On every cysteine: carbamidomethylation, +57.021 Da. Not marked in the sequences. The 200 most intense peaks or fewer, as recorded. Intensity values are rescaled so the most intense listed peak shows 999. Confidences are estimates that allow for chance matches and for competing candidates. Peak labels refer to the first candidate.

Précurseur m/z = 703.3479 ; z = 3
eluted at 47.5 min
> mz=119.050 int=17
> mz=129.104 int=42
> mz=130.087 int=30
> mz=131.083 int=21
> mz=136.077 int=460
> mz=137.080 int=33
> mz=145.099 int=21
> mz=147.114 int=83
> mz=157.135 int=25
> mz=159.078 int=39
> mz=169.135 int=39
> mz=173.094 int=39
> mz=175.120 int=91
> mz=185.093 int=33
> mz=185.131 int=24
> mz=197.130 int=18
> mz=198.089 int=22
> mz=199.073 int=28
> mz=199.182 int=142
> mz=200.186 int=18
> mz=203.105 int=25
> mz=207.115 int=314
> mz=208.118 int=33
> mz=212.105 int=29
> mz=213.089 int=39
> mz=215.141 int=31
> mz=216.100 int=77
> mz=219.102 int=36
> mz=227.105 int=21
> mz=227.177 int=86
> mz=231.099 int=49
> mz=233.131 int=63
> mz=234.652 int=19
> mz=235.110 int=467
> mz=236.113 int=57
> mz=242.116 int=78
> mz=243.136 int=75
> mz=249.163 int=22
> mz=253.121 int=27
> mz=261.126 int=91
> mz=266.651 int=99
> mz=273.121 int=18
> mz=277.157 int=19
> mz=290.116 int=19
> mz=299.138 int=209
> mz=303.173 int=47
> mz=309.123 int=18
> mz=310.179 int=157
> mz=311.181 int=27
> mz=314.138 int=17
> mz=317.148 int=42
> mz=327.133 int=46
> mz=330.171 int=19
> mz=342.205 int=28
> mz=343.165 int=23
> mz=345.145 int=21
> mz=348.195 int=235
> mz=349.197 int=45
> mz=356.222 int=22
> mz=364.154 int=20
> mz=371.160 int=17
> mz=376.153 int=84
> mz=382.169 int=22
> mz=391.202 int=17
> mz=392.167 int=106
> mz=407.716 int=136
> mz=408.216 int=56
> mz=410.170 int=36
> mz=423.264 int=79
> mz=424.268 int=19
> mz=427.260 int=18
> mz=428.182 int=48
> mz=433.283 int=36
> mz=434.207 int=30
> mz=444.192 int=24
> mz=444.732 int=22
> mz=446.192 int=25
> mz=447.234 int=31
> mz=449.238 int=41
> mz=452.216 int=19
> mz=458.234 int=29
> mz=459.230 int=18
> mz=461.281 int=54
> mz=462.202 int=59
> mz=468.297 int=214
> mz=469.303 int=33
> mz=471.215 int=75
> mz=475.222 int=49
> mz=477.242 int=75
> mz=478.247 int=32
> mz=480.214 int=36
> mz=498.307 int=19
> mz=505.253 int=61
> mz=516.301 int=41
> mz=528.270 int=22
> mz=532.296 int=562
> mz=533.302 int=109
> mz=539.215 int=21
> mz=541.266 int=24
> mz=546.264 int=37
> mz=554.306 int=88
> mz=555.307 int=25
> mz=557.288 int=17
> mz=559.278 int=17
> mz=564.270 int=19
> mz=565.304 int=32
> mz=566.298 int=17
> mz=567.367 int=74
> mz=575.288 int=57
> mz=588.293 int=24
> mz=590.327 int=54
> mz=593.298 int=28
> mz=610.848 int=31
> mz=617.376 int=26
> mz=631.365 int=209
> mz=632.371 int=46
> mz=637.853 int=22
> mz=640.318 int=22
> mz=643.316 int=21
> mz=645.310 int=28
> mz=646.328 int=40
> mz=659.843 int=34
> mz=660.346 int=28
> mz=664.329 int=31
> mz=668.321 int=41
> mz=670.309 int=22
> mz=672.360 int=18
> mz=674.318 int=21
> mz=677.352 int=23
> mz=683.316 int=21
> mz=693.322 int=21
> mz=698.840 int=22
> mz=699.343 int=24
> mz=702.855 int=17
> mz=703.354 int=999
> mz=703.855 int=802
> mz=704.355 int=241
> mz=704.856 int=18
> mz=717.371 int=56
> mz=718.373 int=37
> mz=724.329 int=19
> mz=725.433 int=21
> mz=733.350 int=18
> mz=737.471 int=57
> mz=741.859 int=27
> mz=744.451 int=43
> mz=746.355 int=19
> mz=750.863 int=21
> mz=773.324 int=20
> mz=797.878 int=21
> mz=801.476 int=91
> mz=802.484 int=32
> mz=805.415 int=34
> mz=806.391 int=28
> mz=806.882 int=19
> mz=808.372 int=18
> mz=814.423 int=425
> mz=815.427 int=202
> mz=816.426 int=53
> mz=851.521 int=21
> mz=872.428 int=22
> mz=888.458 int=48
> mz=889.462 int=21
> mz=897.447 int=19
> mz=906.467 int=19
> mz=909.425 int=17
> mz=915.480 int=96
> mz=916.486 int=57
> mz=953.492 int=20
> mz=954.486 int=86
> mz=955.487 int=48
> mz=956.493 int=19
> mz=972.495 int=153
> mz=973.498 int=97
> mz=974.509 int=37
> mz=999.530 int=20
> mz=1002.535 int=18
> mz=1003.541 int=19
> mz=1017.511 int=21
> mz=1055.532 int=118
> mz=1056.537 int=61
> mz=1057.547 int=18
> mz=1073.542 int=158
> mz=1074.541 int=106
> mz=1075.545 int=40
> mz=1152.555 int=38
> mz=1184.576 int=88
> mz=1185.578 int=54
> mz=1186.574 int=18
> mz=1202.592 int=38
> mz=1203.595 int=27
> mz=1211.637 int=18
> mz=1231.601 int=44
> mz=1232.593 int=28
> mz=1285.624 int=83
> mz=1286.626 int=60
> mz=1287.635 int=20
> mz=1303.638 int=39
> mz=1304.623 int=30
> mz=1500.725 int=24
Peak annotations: 147.11 is y1, 310.18 is y2, 423.26 is y3, 554.31 is y4, 717.37 is y5, 814.42 is y6, 407.72 is y6²⁺, 915.48 is y7, 972.50 is y8, 1073.54 is y9, 1202.59 is y10, 1303.64 is y11, 235.11 is b2, 348.20 is b3, 461.28 is b4, 590.33 is b5, 677.35 is b6, 805.42 is b7, 906.47 is b8, 129.10 is y1-H2O, 130.09 is y1-NH3, 449.24 is y7-H2O²⁺, 954.49 is y8-H2O, 1055.53 is y9-H2O, 528.27 is y9-H2O²⁺, 1184.58 is y10-H2O, 1285.62 is y11-H2O, 643.32 is y11-H2O²⁺, 1500.73 is y13-H2O, 750.86 is y13-H2O²⁺, 888.46 is b8-H2O, 207.12 is a2, 433.28 is a4, 703.35 is precursor³⁺, 131.08 is TG-CO internal, 157.14 is AI-CO internal, 159.08 is TG internal, 185.13 is AI internal, 198.09 is SQ-H2O internal, 199.18 is II-CO internal, 203.11 is TE-CO internal, 213.09 is TE-H2O internal, 215.14 is IE-CO internal, 216.10 is SQ internal, 227.18 is II internal, 231.10 is TE internal, 233.13 is PY-CO internal, 243.14 is IE internal, 249.16 is LY-CO internal, 261.13 is PY internal, 277.16 is LY internal, 299.14 is SQT-H2O internal, 317.15 is SQT internal, 327.13 is ESQ-H2O internal, 330.17 is IES internal, 345.15 is ESQ internal, 356.22 is IIE internal, 392.17 is PYM internal, 427.26 is AIIE internal, 446.19 is ESQT internal, 505.25 is PYML internal, 668.32 is PYMLY internal, 136.08 is imm. Y, 137.08 is imm. Y isotope, 200.19 is II-CO internal isotope, 208.12 is a2 isotope, 236.11 is b2 isotope, 311.18 is y2 isotope, 349.20 is b3 isotope, 408.22 is y6²⁺ isotope, 424.27 is y3 isotope, 555.31 is y4 isotope, 718.37 is y5 isotope, 815.43 is y6 isotope, 816.43 is y6 2nd isotope, 889.46 is b8-H2O isotope, 916.49 is y7 isotope, 955.49 is y8-H2O isotope, 956.49 is y8-H2O 2nd isotope, 973.50 is y8 isotope, 974.51 is y8 2nd isotope, 1056.54 is y9-H2O isotope, 1057.55 is y9-H2O 2nd isotope, 1074.54 is y9 isotope, 1075.55 is y9 2nd isotope, 1185.58 is y10-H2O isotope, 1186.57 is y10-H2O 2nd isotope, 1203.60 is y10 isotope, 1286.63 is y11-H2O isotope, 1287.64 is y11-H2O 2nd isotope
Top candidate: YAIIESQTETGTPYMLYK
Probability correct: 90%
Lower-ranked matches: nothing close
Mods: none | Chemical formula: C96H146N20O31S | Calculated mass: 2107.0184 Da | Share of listed intensity explained: 59% | Bond coverage: 16 of 17 | Protein match: Ribonucleoside-diphosphate reductase large subunit (RRM1, P23921) | Residues: 391-408 | Precursor neutral mass: 2107.022 Da | Residues whose order the peaks leave open: Y1-A2

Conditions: Organism: Homo sapiens. Fragment ions were generated by HCD.